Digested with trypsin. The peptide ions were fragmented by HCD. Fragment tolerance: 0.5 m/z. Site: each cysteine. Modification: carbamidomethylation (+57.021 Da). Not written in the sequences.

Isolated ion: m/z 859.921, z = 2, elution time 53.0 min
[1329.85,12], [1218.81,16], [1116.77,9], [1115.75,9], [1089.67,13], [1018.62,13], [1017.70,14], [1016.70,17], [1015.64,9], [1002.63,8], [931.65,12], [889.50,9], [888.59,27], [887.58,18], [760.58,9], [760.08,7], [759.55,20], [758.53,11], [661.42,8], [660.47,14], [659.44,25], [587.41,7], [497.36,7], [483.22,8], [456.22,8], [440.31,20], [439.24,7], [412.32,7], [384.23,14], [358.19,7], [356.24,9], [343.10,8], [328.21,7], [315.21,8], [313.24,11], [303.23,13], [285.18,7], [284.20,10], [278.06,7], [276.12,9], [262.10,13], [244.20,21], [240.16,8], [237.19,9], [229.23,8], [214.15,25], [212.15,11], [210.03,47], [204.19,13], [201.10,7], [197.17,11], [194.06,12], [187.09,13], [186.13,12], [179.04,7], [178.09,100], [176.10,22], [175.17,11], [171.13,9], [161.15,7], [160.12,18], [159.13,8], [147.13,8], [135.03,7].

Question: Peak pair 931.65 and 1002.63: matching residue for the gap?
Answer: The separation is 70.98, consistent with alanine (A) at residue mass 71.04.

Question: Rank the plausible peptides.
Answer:
1. SGVASVESASGEAFHVGK, probability 99%

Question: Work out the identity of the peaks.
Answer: y1 at 147.13, y2-18 at 186.13, y2-17 at 187.09, y2 at 204.19, b3 at 244.20, y3 at 303.23, b4 at 315.21, b5-18 at 384.23, y4 at 440.31, b6-18 at 483.22, y5 at 587.41, y13^2 at 659.44, b16^2 at 758.53, y9 at 931.65, y10 at 1002.63, y11 at 1089.67

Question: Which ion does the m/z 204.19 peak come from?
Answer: The peak at m/z 204.19 is y2: the last 2 residues (GK), charge 1+.

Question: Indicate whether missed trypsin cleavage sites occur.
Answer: None were missed.

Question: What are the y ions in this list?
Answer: y1, y2, y3, y4, y5, y9, y10, y11 and y13.

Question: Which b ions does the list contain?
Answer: b3, b4 and b16.